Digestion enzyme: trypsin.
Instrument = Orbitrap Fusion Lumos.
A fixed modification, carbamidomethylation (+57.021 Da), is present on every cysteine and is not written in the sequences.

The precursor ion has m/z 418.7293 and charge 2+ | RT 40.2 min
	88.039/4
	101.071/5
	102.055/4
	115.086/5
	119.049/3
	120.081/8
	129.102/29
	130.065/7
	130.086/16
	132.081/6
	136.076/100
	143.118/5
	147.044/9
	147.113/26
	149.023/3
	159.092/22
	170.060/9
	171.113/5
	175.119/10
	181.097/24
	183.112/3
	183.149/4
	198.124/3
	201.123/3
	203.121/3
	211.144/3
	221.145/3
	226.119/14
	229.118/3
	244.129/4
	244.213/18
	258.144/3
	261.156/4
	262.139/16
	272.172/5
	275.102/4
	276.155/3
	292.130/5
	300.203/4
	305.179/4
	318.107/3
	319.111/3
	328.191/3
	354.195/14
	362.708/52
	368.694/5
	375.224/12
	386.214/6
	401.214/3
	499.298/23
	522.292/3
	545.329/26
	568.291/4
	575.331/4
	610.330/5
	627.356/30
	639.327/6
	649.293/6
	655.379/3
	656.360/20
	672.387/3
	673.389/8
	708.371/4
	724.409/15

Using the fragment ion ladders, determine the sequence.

A precursor at m/z 418.7293 with charge 2+ means a neutral mass of 835.444 Da.

The y series is read from the C-terminus and starts from water plus a proton (19.018):
y1 147.113: +128.095 = K
y2 262.139: +115.026 = D
y3 375.224: +113.085 = L/I
y5 545.329: +170.105 = a gap consistent with A + V, or G + L/I
y6 673.389: +128.060 = Q
Final y -> MH+: 163.06 = Y

The steps fix YQ[170.105]LDK, where a mass stands for residues that they leave open. Any L could be I.

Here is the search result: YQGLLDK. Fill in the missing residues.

GL weighs 170.106, for the gap of 170.105.
Whole peptide: calculated 835.444 Da, measured 835.444.

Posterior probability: 99%
Fragment ions:
136.076	imm(Y)
129.102	y1-H2O
545.329	y5
147.113	y1
656.360	y6-NH3
130.086	y1-NH3
262.139	y2
375.224	y3
673.389	y6
292.130	b2
101.071	imm(Q)
275.102	b2-NH3
244.129	y2-H2O
88.039	imm(D)
328.191	y6-H2O++
655.379	y6-H2O
Probable second peptide in the scan: LPQINPR (2+, m/z 419.25): y1 175.119, b2 211.144, y2 272.172, y3 386.214, y4 499.298, y5 627.356, y6 724.409